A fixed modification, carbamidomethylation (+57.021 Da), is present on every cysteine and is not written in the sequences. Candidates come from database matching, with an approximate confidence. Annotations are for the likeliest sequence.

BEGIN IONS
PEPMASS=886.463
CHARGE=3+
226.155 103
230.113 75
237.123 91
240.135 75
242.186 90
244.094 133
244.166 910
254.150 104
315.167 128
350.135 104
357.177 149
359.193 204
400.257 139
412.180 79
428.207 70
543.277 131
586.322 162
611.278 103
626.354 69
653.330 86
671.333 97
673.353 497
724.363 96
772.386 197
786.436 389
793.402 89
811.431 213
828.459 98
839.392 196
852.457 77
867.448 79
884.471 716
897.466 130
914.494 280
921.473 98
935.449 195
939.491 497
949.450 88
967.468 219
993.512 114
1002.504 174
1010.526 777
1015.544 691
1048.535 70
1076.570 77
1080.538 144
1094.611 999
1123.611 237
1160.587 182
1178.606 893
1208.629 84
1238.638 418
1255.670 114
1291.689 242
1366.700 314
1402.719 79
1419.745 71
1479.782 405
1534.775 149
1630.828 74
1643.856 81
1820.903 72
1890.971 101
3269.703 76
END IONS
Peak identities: 244.166 = y2; 1178.606 = y10; 1010.526 = b10; 1015.544 = y9; 939.491 = b9; 673.353 = y6; 1238.638 = b12; 1479.782 = b14; 786.436 = y7; 1366.700 = b13; 914.494 = y8; 1291.689 = y11; 1123.611 = b11; 811.431 = b8; 359.193 = y3; 1160.587 = y10-H2O; 586.322 = y5; 357.177 = internal LDQ; 1534.775 = y13; 400.257 = b4; 244.094 = internal DQ; 897.466 = y8-NH3; 315.167 = internal LSN; 254.150 = b3-H2O; 226.155 = y2-H2O; 611.278 = internal PEGQQA; 921.473 = b9-H2O; 242.186 = internal LK; 1402.719 = y12-NH3; 412.180 = internal PEGQ; 230.113 = internal TQ; 1630.828 = y14-NH3; 1419.745 = y12; 626.354 = b6
Top candidate: ASLKPEGQQALDQLYTQLSNLDPK
Confidence in the match: confident
PTMs: none | Theoretical neutral mass: 2656.3708 Da | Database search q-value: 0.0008 | Observed mass: 2656.367 Da | Stretches of unproven order: A1-K4, P5-E6, G7-Q8, N20-L21, P23-K24

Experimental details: Sample species: Enterobacter cloacae. Protein cleavage by trypsin. What were the spectra measured on? Q Exactive Plus. The peak lists were processed by MaxQuant, which moves fragments of known charge to their 1+ m/z.